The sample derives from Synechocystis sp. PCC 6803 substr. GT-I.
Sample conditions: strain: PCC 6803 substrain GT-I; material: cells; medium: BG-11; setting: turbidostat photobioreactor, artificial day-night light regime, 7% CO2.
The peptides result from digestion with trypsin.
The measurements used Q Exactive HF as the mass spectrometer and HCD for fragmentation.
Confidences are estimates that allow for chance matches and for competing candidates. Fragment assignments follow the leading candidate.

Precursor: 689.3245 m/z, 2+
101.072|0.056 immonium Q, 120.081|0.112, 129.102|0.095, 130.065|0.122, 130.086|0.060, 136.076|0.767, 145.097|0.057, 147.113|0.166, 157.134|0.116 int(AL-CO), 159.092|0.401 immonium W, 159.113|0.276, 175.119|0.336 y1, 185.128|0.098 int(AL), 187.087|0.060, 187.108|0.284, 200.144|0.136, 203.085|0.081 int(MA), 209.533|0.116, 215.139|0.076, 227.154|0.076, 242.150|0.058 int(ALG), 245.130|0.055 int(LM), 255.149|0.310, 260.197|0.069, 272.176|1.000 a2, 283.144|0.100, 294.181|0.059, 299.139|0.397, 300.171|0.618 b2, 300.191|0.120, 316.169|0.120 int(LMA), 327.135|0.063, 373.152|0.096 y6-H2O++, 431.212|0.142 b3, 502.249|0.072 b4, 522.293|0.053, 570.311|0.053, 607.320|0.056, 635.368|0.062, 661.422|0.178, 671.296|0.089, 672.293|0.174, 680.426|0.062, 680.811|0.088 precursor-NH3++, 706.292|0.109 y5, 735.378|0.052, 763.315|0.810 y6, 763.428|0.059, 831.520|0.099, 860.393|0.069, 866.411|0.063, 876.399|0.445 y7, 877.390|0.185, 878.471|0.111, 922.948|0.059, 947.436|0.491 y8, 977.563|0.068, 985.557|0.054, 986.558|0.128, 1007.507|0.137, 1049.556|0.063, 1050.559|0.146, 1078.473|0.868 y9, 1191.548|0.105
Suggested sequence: WLMALGC[+57.0215]QQDR, probability 99%
Chemical formula: C58H92N18O17S2
Monoisotopic mass: 1376.6329 Da
Matched intensity: 52%
Cleavages seen: 6 of 10
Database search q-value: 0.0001
Source protein: Ssr3188 protein (ssr3188, P73653)
Location: 21-31
Precursor neutral mass: 1376.634 Da